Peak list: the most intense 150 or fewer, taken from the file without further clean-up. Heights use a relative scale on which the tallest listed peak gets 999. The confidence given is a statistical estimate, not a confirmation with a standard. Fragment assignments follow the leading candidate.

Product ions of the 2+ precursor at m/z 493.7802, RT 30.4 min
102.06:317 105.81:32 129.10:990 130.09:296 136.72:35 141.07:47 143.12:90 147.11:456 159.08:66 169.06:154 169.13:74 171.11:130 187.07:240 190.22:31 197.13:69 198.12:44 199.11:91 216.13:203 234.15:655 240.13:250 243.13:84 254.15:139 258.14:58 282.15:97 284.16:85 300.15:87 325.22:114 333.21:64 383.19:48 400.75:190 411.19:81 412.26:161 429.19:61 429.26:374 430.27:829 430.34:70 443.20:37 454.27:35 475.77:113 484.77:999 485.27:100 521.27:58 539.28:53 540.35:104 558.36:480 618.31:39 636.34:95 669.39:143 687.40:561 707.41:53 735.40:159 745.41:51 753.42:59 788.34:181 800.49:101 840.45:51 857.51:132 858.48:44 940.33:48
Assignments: 102.06 is a1 | 129.10 is y1-H2O | 130.09 is y1-NH3 | 143.12 is internal GL-CO | 147.11 is y1 | 159.08 is a2 | 169.06 is b2-H2O | 169.13 is internal PV-CO | 171.11 is internal GL | 187.07 is b2 | 197.13 is internal PV | 216.13 is y2-H2O | 234.15 is y2 | 240.13 is internal EK-H2O | 243.13 is internal LE | 258.14 is internal EK | 282.15 is b3-H2O | 284.16 is internal PVS | 300.15 is b3 | 325.22 is internal KPV | 333.21 is y3 | 400.75 is y7^2+ | 411.19 is b4-H2O | 412.26 is y4-H2O | 429.19 is b4 | 429.26 is y8^2+ | 430.27 is y4 | 454.27 is internal EKPV | 484.77 is precursor-H2O^2+ | 485.27 is precursor-H2O^2+ M+1 | 539.28 is b5-H2O | 540.35 is y5-H2O | 558.36 is y5 | 669.39 is y6-H2O | 687.40 is y6 | 735.40 is b7-H2O | 753.42 is b7 | 800.49 is y7 | 840.45 is b8 | 857.51 is y8
Candidates:
#1 EGLEKPVSK, 99%
Chemical formula: C43H75N11O15
Calculated mass: 985.5444 Da
Backbone bonds with an ion: 8 of 8
Precursor neutral mass: 985.546 Da

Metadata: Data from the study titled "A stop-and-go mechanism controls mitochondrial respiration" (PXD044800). The sample is from Saccharomyces cerevisiae. Sample details: material: mitochondria. Cleavage enzyme: trypsin. Spectra from Orbitrap Exploris 480.